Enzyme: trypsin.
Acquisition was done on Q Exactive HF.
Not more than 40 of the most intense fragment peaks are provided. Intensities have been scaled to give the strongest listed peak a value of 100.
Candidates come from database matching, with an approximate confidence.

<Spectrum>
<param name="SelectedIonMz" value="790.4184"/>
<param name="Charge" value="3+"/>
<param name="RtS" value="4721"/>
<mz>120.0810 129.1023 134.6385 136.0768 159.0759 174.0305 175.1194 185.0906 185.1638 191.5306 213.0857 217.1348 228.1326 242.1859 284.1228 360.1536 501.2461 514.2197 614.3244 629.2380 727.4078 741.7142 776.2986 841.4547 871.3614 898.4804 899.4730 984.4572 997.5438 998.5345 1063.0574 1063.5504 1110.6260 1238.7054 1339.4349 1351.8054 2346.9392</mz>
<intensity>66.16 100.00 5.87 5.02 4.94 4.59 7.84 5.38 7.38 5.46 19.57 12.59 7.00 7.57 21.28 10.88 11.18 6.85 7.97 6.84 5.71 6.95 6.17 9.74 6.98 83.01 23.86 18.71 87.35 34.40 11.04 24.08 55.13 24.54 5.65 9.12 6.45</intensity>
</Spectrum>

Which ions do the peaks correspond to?
175.12 y1 +R | 501.25 y3 +YY | 614.32 y4 +L | 727.41 y5 +L | 841.45 y6 +N | 898.48 y7 +G | 997.54 y8 +V | 1110.63 y9 +I | 1238.71 y10 +K | 1351.81 y11 +L | 1063.06 y18^2 | 360.15 b3 +FPD | 776.30 b7 | 514.22 b5-H2O | 217.13 a2 | 185.09 PD-CO internal | 213.09 PD internal | 228.13 NL internal | 242.19 LK internal | 284.12 PDA internal | 629.24 PDATED internal | 120.08 Imm-F | 136.08 Imm-Y | 1063.55 y18^2 M+1

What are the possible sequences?
FPDATEDELLKIVGNLLYYR
Est. probability: 0.99

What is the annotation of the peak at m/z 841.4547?
m/z 841.4547 corresponds to y6, i.e. the last 6 residues (NLLYYR), charge 1+.